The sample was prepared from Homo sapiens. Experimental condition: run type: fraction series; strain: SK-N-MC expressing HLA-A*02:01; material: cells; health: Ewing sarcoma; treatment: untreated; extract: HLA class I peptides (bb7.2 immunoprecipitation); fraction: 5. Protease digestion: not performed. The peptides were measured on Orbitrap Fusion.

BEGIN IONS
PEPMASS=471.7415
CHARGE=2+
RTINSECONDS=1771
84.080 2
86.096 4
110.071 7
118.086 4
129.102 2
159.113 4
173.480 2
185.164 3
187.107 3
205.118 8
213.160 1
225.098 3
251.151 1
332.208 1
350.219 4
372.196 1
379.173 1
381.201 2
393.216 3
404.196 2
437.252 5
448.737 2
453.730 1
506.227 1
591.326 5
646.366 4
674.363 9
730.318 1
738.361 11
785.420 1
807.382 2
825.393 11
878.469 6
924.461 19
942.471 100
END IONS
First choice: VLHSPGM(ox)SV
Match probability: 99%
Modified residues: oxidation on M7; Elemental formula: C40H67N11O13S; Calculated mass: 941.4641 Da; Precursor mass error: +4.7 ppm; Intensity explained: 77%; Backbone bonds with an ion: 6 of 8; Measured neutral mass: 941.468 Da; Order not fixed by the main ion series: V1-L2, P5-G6
Labelled peaks: 86.096 (immonium L/I) | 110.071 (immonium H) | 118.086 (y1) | 185.164 (a2) | 187.107 (y2-H2O) | 205.118 (y2) | 213.160 (b2) | 332.208 (b3-H2O) | 350.219 (b3) | 379.173 (int. HSPG) | 404.196 (b8-H2O²⁺) | 437.252 (b4) | 506.227 (y5) | 591.326 (b6) | 674.363 (b7-CH4SO) | 730.318 (y7) | 738.361 (b7) | 807.382 (b8-H2O) | 825.393 (b8) | 942.471 (p)